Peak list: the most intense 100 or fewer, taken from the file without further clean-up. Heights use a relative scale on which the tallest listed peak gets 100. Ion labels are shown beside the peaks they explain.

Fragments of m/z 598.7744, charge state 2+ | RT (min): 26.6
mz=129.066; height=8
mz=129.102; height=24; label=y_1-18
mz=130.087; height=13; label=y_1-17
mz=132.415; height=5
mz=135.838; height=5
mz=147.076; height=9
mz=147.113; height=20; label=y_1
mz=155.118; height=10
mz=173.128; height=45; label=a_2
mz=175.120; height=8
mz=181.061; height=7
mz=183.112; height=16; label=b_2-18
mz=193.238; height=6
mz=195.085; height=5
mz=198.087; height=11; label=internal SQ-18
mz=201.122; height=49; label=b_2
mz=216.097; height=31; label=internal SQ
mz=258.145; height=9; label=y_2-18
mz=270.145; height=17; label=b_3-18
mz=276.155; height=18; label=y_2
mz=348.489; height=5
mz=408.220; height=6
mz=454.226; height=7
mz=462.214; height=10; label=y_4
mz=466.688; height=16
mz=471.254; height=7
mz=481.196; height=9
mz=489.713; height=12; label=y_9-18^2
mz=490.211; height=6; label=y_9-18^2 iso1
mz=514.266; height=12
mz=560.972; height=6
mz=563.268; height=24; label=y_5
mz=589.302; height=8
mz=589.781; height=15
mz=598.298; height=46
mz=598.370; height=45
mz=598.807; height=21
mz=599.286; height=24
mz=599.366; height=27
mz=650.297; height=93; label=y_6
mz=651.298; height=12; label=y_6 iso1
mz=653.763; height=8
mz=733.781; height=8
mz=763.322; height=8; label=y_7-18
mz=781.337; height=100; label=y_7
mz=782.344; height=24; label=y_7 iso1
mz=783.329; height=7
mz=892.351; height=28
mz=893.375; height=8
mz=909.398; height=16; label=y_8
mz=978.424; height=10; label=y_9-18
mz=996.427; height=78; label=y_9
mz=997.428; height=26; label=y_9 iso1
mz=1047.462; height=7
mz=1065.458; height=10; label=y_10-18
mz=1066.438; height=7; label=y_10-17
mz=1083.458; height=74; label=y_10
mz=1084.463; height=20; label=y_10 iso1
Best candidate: LSSQMSTGEEK
Assignment confidence: very strong, 99%
PTMs: none; Chemical formula: C47H81N13O21S; Monoisotopic mass: 1195.5391 Da; Error: -4.0 ppm; Share of listed intensity explained: 67%; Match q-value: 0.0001; Source protein: Metadherin (Mtdh, A0A8C2QFL3); Protein positions: 298-308

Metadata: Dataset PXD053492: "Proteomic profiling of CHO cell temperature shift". The sample analysed here came from Cricetulus griseus. Sample conditions: strain: CHO-K1 (monoclonal antibody producing); material: cells; medium: SFM-II; treatment: temperature shift to 31 °C. Peptides were produced with trypsin as the protease. Fragmentation was carried out by HCD, with Orbitrap Eclipse as the instrument.